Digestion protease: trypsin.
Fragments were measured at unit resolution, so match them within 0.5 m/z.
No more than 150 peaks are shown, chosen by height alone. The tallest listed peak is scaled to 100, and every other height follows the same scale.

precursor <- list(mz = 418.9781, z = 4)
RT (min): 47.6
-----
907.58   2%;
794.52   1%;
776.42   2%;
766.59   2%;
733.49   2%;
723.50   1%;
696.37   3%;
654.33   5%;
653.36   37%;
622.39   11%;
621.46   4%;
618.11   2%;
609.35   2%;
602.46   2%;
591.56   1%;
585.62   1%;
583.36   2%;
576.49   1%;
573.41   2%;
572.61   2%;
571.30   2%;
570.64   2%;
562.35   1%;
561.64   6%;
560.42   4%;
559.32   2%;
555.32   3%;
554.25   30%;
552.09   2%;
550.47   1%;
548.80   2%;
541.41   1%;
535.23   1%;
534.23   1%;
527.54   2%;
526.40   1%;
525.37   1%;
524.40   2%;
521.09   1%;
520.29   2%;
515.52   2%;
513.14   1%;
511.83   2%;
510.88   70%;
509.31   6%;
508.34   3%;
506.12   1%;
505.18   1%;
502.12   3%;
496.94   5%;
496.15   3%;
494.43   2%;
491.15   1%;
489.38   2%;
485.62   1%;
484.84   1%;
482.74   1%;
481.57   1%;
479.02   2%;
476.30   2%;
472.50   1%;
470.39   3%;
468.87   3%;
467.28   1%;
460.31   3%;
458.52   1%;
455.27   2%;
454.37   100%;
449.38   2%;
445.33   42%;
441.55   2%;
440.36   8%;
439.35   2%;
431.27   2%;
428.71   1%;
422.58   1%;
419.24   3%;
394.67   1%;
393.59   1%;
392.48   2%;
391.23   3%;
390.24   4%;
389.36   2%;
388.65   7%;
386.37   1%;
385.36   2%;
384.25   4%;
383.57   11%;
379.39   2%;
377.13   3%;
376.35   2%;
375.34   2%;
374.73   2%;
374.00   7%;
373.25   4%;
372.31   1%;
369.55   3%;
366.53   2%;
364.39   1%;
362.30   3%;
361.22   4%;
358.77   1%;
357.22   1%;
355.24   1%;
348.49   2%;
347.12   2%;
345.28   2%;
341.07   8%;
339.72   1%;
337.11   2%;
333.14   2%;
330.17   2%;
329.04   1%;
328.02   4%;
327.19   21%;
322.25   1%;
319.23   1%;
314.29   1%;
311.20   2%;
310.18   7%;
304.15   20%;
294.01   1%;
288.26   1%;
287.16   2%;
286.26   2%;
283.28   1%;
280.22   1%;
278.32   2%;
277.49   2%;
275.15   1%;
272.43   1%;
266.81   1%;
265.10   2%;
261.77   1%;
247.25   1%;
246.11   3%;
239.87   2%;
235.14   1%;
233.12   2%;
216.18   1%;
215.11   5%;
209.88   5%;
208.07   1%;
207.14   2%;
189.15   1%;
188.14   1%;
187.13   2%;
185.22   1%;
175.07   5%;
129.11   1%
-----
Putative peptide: KAGHEALSIIVDEYK (98%)
Modified residues: none | Formula: C75H121N19O24 | Calculated mass: 1671.8832 Da | Intensity explained: 52% | Bonds covered: 6 of 14 | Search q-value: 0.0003 | Neutral mass: 1671.883 Da | Order taken from the database: K1-S8, Y14-K15
Labelled peaks:
- 310.18: y2
- 327.19: y5++
- 383.57: y6++
- 439.35: y3
- 440.36: y7++
- 445.33: b9-H2O++
- 454.37: b9++
- 510.88: b10++
- 554.25: y4
- 555.32: y4 isotope
- 653.36: y5
- 654.33: y5 isotope